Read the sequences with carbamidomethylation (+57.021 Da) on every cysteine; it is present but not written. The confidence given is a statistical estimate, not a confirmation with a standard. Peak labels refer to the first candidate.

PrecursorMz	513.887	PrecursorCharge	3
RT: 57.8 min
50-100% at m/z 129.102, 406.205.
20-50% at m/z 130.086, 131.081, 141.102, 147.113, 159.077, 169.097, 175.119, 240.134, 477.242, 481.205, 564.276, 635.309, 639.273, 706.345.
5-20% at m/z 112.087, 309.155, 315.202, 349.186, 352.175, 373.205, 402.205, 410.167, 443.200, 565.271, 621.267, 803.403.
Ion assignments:
y1	175.119
y3	349.186
y4	406.205
y5	477.242
y6	564.276
y7	635.309
y8	706.345
y9	803.403
y9++	402.205
b2	159.077
b4-H2O	309.155
b8-H3PO4	639.273
a2	131.081
internal-AP-CO	141.102
internal-AP	169.097
internal-APA	240.134
imm R-NH3	112.087
Peptide matches: {"SAPAS[+79.9663]DGAPAASAGSSR": "80%", "S[+79.9663]APASDGAPAASAGSSR": "15%"}
Protein match: Protein LSM14 homolog car-1 (car-1, Q9XW17) | Protein positions: 103-119

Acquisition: The sample comes from Caenorhabditis elegans. Sample details: material: whole animals, neuronal proteins labelled by TurboID; genotype: pan-neuronal pkc-1(A160E) gain of function; pan-neuronal TurboID; time: young adult; extract: streptavidin-enriched proteins, phosphopeptides. Proteins were digested with trypsin. Peptides were fragmented with HCD and the spectra were recorded on Q Exactive HF.